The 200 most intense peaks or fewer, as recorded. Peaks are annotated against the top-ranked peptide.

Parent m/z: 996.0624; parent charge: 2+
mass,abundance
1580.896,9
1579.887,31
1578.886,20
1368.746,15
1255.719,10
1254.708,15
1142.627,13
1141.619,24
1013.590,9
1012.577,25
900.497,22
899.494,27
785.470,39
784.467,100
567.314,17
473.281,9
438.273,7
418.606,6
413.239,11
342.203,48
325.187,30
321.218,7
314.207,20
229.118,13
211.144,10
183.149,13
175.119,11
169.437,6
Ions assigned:
175.119 y1
473.281 y4
784.467 y7
899.494 y8
1012.577 y9
1141.619 y10
1254.708 y11
1368.746 y12
1578.886 y14
229.118 b2
342.203 b3
413.239 b4
314.207 a3
183.149 internal PL-CO
211.144 internal PL
325.187 internal PLN
438.273 internal PLNL
567.314 internal PLNLE
785.470 y7 13C
900.497 y8 13C
1142.627 y10 13C
1255.719 y11 13C
1579.887 y14 13C
1580.896 y14 13C2
Candidates, best first:
1) [Formyl]-SLLAPLNLEIDPTIQAVR 85%
2) something else 15%
Monoisotopic mass: 1990.1099 Da | Precursor mass error: +0.2 ppm | Explained intensity: 95% | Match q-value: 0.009 | Precursor neutral mass: 1990.110 Da | Stretches of unproven order: S1-L2, P5-L6, P12-I14, Q15-V17

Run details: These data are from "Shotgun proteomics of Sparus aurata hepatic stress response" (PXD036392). The material is from Sparus aurata. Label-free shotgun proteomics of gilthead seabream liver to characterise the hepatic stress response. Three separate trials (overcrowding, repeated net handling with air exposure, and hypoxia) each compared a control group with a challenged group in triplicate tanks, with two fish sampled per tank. Sample conditions: material: liver; trial: overcrowding; time: 54 days. The enzyme used for digestion was trypsin. What were the spectra measured on? Q Exactive.